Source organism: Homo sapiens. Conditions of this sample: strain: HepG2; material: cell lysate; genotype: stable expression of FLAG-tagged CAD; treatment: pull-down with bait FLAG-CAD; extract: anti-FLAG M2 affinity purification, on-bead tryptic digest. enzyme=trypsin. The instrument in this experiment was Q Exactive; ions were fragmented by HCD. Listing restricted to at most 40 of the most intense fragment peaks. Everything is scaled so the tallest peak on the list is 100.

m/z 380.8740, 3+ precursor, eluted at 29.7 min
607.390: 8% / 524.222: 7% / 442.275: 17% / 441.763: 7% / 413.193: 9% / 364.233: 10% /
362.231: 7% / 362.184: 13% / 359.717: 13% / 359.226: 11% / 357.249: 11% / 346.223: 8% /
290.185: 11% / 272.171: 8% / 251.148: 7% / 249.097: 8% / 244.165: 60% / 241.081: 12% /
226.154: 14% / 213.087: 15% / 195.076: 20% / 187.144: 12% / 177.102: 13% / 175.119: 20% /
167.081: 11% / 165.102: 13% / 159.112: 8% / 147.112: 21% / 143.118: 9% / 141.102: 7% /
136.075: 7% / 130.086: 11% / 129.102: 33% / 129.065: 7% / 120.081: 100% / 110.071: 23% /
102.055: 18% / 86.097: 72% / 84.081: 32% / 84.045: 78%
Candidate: EEFQHLLPK
Match probability: 0.99
Calculated mass: 1139.5975 Da | Cleavages seen: 5 of 8 | Source protein: Xaa-Pro aminopeptidase 3 (XPNPEP3, Q9NQH7) | Taxon: Homo sapiens | Observed mass: 1139.600 Da | Cleavage: one end was not made by the enzyme | Order not fixed by the main ion series: F3-Q4, H5-L6
What each peak is: {"immonium E-H2O": 84.05, "immonium K-NH3": 84.08, "immonium L/I": 86.10, "a1": 102.06, "immonium H": 110.07, "immonium F": 120.08, "y1-H2O": 129.10, "y1-NH3": 130.09, "y1": 147.11, "y2-H2O": 226.15, "b2-H2O": 241.08, "y2": 244.17, "int(HL)": 251.15, "y3": 357.25, "y6-NH3²⁺": 359.72, "int(HLL)": 364.23, "int(FQH)": 413.19, "y7²⁺": 441.76, "y5": 607.39}